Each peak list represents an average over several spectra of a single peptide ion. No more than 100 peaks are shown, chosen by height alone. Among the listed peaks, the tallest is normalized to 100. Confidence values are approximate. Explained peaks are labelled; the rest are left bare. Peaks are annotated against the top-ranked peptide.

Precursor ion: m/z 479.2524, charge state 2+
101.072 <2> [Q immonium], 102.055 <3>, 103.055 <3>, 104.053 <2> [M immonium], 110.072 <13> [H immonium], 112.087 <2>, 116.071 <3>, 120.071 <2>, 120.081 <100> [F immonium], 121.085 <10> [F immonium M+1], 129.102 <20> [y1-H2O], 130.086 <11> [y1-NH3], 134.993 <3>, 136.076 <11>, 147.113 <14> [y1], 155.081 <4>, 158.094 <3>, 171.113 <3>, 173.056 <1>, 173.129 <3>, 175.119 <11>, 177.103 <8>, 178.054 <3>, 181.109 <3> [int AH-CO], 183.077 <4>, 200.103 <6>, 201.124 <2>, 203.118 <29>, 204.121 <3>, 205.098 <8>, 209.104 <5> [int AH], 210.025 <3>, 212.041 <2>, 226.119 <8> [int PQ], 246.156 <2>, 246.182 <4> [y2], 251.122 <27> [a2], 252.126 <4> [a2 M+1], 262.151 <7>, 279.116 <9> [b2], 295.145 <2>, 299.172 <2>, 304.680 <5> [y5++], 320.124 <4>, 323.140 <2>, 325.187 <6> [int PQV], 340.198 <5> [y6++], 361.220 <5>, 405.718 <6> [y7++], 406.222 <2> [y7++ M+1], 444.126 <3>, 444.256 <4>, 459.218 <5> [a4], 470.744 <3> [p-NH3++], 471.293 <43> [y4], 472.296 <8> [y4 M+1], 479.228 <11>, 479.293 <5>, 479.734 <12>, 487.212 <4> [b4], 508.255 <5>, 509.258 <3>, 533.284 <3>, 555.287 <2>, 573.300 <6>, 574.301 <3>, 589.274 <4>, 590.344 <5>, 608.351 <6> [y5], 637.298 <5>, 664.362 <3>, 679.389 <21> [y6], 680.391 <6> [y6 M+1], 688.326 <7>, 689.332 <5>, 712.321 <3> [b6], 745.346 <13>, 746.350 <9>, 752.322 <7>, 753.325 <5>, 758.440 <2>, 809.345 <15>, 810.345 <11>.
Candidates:
- FMAHPQVK - secure, 99%
Modified residues: none
Formula: C44H68N12O10S
Theoretical neutral mass: 956.4902 Da
Backbone bonds with an ion: 6 of 7
Order not fixed by the main ion series: P5-Q6

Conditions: Source species: Escherichia coli. Precursors were fragmented using HCD.